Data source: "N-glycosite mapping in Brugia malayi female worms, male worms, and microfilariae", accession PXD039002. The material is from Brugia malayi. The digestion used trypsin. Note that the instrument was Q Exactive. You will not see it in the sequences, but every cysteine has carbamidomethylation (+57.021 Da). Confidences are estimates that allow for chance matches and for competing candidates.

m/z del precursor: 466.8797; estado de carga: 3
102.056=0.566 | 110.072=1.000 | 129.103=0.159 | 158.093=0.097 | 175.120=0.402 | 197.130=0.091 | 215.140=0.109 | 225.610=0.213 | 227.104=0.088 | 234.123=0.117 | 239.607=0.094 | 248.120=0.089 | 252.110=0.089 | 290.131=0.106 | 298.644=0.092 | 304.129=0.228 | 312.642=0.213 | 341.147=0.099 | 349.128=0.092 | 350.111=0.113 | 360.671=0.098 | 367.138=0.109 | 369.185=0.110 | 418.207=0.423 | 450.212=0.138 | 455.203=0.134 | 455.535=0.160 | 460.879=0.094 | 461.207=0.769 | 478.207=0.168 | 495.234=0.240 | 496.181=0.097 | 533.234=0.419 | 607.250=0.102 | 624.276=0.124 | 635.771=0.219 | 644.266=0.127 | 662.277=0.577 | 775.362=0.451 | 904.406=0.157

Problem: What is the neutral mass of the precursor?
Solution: 1397.617 Da. Working: subtract the proton mass 1.00728 from the m/z, then multiply by 3.

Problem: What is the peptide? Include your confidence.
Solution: KDNHELEDNER 99%

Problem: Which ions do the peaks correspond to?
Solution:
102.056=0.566 imm. E | 110.072=1.000 imm. H | 129.103=0.159 n/a | 158.093=0.097 y1-NH3 | 175.120=0.402 y1 | 197.130=0.091 n/a | 215.140=0.109 n/a | 225.610=0.213 n/a | 227.104=0.088 b2-NH3 | 234.123=0.117 n/a | 239.607=0.094 b4-NH3++ | 248.120=0.089 b4++ | 252.110=0.089 int(NH) | 290.131=0.106 n/a | 298.644=0.092 n/a | 304.129=0.228 b5-NH3++ | 312.642=0.213 b5++ | 341.147=0.099 b3-NH3 | 349.128=0.092 n/a | 350.111=0.113 n/a | 360.671=0.098 b6-NH3++ | 367.138=0.109 int(DNH) | 369.185=0.110 b6++ | 418.207=0.423 y3 | 450.212=0.138 n/a | 455.203=0.134 n/a | 455.535=0.160 n/a | 460.879=0.094 precursor-H2O+++ | 461.207=0.769 precursor-NH3+++ | 478.207=0.168 b4-NH3 | 495.234=0.240 b4 | 496.181=0.097 int(DNHE) | 533.234=0.419 y4 | 607.250=0.102 b5-NH3 | 624.276=0.124 b5 | 635.771=0.219 y10++ | 644.266=0.127 y5-H2O | 662.277=0.577 y5 | 775.362=0.451 y6 | 904.406=0.157 y7

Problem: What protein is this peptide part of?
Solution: Major antigen, putative (Bma-lfi-1.1, A0A4E9FCT2), residues 785 to 795 (shared; other genes: 1).